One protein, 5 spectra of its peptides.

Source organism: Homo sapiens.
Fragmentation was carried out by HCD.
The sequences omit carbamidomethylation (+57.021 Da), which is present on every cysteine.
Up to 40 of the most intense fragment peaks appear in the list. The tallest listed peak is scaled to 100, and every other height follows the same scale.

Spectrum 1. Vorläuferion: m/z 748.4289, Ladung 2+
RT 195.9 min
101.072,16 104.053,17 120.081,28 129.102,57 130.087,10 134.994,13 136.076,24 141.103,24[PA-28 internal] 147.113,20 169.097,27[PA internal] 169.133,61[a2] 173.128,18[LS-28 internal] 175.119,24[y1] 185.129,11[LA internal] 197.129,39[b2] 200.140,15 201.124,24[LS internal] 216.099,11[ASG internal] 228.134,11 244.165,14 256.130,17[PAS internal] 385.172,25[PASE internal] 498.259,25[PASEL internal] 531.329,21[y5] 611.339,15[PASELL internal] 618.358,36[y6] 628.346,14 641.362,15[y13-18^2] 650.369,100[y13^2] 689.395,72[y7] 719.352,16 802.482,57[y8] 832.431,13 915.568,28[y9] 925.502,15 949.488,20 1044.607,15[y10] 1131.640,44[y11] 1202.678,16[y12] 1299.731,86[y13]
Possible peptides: {"PVPASELLASGVLSR": "99%"}

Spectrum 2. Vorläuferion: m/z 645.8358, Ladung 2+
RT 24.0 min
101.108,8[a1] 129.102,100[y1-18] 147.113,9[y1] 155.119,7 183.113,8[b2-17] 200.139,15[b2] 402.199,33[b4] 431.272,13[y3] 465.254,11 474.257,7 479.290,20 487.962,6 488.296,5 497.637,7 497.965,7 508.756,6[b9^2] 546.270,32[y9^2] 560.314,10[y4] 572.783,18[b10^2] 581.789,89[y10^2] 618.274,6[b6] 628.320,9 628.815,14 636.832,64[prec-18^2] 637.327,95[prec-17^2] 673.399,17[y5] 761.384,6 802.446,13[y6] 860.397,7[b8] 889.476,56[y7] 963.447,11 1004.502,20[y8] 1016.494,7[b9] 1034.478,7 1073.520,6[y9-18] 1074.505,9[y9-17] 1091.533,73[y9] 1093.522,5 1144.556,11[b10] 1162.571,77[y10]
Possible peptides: {"KASDSELERQK": "99%"}

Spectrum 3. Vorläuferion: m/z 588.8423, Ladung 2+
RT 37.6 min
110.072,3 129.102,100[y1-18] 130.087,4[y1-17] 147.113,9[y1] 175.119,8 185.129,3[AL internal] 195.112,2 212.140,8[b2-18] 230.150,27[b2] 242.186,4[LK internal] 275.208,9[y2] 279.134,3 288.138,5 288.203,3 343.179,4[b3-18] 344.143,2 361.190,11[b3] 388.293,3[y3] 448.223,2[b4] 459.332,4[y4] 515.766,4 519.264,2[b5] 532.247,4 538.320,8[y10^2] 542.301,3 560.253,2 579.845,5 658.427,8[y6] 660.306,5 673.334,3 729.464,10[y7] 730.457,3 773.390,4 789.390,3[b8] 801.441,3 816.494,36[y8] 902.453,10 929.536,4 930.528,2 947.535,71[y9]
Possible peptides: {"TKMSAAQALKK": "99%"}

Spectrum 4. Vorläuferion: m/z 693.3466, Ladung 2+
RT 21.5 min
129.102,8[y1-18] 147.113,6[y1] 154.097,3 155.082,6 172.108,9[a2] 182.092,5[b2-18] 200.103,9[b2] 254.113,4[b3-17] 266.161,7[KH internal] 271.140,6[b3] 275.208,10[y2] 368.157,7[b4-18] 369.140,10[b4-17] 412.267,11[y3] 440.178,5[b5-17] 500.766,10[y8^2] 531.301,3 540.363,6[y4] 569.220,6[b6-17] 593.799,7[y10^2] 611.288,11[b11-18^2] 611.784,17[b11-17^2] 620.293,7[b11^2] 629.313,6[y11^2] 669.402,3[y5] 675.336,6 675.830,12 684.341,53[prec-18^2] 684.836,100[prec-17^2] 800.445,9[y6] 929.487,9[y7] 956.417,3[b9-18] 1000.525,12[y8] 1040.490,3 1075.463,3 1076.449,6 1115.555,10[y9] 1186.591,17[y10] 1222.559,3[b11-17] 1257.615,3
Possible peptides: {"QAADAEMEKHKK": "99%"}

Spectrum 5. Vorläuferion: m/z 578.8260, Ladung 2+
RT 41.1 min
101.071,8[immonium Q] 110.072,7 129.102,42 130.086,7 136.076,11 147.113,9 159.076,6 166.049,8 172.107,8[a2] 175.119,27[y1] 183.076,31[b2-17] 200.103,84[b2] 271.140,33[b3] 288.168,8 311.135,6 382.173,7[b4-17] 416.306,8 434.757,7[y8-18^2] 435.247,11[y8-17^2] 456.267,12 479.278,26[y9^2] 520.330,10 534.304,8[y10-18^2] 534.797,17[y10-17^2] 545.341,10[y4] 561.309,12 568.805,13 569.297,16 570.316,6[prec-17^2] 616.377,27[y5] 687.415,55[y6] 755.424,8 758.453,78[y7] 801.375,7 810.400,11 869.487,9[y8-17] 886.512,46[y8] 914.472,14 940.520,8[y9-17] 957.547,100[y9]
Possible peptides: {"AQAQAAAEKLR": "99%"}

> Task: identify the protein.
Plectin (PLEC, Q15149).